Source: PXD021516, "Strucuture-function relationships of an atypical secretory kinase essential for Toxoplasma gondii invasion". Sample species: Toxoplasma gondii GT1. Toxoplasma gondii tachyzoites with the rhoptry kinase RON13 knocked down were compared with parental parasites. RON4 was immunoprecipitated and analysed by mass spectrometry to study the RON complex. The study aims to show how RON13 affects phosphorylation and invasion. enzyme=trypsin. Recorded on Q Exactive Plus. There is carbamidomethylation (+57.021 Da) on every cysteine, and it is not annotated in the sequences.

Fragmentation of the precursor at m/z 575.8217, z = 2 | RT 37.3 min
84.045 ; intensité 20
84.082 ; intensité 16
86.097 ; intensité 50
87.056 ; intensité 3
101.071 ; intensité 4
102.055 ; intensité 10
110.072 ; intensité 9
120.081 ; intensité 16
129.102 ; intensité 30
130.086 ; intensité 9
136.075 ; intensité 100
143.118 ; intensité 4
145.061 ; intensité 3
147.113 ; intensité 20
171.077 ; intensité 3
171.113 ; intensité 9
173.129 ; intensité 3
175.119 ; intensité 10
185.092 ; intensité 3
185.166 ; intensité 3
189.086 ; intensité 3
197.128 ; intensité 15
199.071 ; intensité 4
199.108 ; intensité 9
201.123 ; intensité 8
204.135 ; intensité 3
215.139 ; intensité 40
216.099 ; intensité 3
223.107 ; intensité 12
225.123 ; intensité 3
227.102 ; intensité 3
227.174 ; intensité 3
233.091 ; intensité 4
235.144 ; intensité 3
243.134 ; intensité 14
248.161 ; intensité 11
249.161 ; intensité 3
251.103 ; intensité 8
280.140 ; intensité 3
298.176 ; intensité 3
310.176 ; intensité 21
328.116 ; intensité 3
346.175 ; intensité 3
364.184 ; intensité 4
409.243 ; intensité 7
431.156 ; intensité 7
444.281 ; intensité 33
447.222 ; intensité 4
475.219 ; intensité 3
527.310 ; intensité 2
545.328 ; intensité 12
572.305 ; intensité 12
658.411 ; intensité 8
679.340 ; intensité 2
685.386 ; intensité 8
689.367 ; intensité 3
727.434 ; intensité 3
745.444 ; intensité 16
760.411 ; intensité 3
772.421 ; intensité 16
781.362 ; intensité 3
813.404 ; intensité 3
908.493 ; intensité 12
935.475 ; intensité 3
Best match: ELYSLTPVTK
Assignment confidence: 99%
Could also be: n/a
Chemical formula: C53H87N11O17
Mass error: +0.6 ppm
Backbone bonds with an ion: 7 of 9
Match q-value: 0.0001
Taxon: Toxoplasma gondii
Precursor neutral mass: 1149.629 Da
Order not fixed by the main ion series: E1-L2, P7-V8
Fragment ions: immonium E-H2O (84.045), immonium K-NH3 (84.082), immonium L/I (86.097), a1 (102.055), y1-H2O (129.102), y1-NH3 (130.086), immonium Y (136.075), y1 (147.113), int TP-CO (171.113), int SL-CO (173.129), int PV (197.128), int TP (199.108), int SL (201.123), a2 (215.139), int YS-CO (223.107), b2-H2O (225.123), int YS-H2O (233.091), b2 (243.134), y2 (248.161), int YS (251.103), int TPV (298.176), int LYS-H2O (346.175), int LYS (364.184), y4 (444.281), b4-H2O (475.219), y5 (545.328), y6 (658.411), y7-H2O (727.434), y7 (745.444)